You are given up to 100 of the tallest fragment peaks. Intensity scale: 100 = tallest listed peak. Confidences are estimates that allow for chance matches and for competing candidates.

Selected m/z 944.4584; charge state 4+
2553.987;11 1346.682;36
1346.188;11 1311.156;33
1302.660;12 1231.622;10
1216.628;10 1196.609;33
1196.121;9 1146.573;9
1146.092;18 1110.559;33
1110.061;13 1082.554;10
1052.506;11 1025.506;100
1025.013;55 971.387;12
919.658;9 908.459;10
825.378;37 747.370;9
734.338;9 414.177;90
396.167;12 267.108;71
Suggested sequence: EHFPEAEMIAGTATAGIPHAALAADHLNLPMC(+57.02)YVR [0.90]
Modified residues: carbamidomethylation on C32; Molecular formula: C166H256N46O49S3; Error: -1.9 ppm; Share of listed intensity explained: 73%; Cleavages seen: 11 of 34; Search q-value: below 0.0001; Protein's organism: Bacillus subtilis; Measured neutral mass: 3773.804 Da; Stretches of unproven order: E1-H2, P4-M8, A10-T12, T14-A15, G16-I17, P18-D25, H26-L27, N28-L29, P30-R35
Peaks accounted for: 825.378 (y6), 1052.506 (y8), 1302.660 (y10), 1025.013 (y18++), 1110.061 (y20++), 1196.121 (y22++), 1231.622 (y23++), 1346.188 (y26++), 267.108 (b2), 414.177 (b3), 971.387 (b8), 908.459 (b27+++), 396.167 (b3-H2O), 734.338 (b14-H2O++), 1025.506 (y18++ isotope), 1110.559 (y20++ isotope)

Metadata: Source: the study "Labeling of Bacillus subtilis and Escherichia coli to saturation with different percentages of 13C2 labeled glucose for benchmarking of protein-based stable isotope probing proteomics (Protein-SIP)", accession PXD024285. The study's record names Escherichia coli and Bacillus subtilis subsp. subtilis 6051-HGW. Conditions of this sample: strain: ATCC 6051; material: cells; medium: Bacillus minimal medium with glucose; treatment: glucose-2-13C labeling; dose: 0% 13C2 glucose (natural abundance). Protein digestion was performed with trypsin. Which instrument and fragmentation? Q Exactive Plus and HCD.